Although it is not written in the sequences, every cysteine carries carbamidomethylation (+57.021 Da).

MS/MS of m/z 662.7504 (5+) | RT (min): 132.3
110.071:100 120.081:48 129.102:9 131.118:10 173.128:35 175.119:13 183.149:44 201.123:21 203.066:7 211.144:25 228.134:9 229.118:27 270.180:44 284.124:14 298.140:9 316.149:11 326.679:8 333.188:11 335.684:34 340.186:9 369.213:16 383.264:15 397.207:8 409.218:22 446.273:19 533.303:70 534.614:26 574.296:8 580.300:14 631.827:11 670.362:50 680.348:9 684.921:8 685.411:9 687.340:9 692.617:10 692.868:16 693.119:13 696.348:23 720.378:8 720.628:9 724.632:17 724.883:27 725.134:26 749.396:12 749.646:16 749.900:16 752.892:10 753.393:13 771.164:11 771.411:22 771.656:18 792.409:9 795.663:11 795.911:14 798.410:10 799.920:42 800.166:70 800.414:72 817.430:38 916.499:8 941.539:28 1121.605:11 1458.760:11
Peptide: LN[+0.9840]SVQSSERPLFLVHPIEGSTTVFHSLASR
Confidence in the match: confident, 99%
Modified residues: deamidation on N2
Formula: C147H233N41O46
Theoretical neutral mass: 3308.7153 Da
Share of listed intensity explained: 52%
Bond coverage: 15 of 29
Taxon: Homo sapiens
Observed mass: 3308.716 Da
Order not shown by the fragments: L1-N2, V4-F12, L13-V14, G19-T22, A28-S29
Peak labels:
110.071 100 imm. H
120.081 48 imm. F
129.102 9 ?
131.118 10 ?
173.128 35 ?
175.119 13 y1
183.149 44 internal PL-CO
201.123 21 a2
203.066 7 internal N[+0.9840]S
211.144 25 internal PL
228.134 9 internal VQ
229.118 27 b2
270.180 44 ?
284.124 14 ?
298.140 9 b3-H2O
316.149 11 b3
326.679 8 y6-H2O++
333.188 11 y3
335.684 34 y6++
340.186 9 internal PIE
369.213 16 ?
383.264 15 ?
397.207 8 b4-H2O
409.218 22 y7++
446.273 19 y4
533.303 70 y5
534.614 26 y15+++
574.296 8 ?
580.300 14 y16+++
631.827 11 y12++
670.362 50 y6
680.348 9 b12++
684.921 8 ?
685.411 9 ?
687.340 9 y13-H2O++
692.617 10 ?
692.868 16 ?
693.119 13 ?
696.348 23 y13++
720.378 8 ?
720.628 9 ?
724.632 17 ?
724.883 27 ?
725.134 26 ?
749.396 12 ?
749.646 16 ?
749.900 16 ?
752.892 10 y14++
753.393 13 y14++ 13C
771.164 11 ?
771.411 22 ?
771.656 18 ?
792.409 9 y15-H2O++
795.663 11 ?
795.911 14 ?
798.410 10 ?
799.920 42 ?
800.166 70 ?
800.414 72 ?
817.430 38 y7
916.499 8 y8
941.539 28 ?
1121.605 11 ?
1458.760 11 ?

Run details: Sample: Homo sapiens. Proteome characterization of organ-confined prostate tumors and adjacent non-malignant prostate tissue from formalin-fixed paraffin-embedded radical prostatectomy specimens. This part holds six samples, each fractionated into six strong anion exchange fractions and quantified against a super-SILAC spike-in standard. Sample conditions: material: prostate tissue, FFPE radical prostatectomy; extract: whole cell protein extract, FASP digest; method: super-SILAC spike-in, SAX fractionation, Q Exactive. Proteins were cut into peptides with trypsin. The experiment used HCD for fragmentation.